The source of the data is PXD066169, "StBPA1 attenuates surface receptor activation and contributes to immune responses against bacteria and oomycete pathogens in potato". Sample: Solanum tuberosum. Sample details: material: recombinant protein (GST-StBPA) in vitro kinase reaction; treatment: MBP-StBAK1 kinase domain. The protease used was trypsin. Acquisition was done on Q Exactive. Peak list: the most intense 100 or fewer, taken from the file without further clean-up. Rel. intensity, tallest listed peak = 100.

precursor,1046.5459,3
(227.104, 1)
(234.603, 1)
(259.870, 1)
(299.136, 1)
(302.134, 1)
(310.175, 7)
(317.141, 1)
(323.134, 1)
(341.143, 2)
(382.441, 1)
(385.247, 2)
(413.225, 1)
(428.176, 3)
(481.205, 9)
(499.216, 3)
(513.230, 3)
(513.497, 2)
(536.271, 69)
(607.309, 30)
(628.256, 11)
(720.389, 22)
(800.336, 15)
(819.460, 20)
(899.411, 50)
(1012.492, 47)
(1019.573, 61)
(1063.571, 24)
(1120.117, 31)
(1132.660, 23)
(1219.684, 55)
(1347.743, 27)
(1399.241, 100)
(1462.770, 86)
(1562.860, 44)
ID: DPQSAETAVLLSGATIVDQSISIVLAPEYK and a sodium ion in place of a proton (+21.982 Da), position not fixed by the fragments, good
Observed mass: 3136.616 Da
Explained peaks: y27^2 1399.241, y4 536.271, y9 1019.573, y11 1219.684, b9 899.411, b10 1012.492, y21^2 1120.117, y5 607.309, y12 1347.743, y20^2 1063.571, y10 1132.660, y6 720.389, y7 819.460, b8 800.336, b6 628.256, b5-H2O 481.205, y2 310.175, b4 428.176, internal-PQSAE 513.230, b5 499.216, b3 341.143, internal-TAVL 385.247, b3-H2O 323.134, internal-AET 302.134, internal-PE 227.104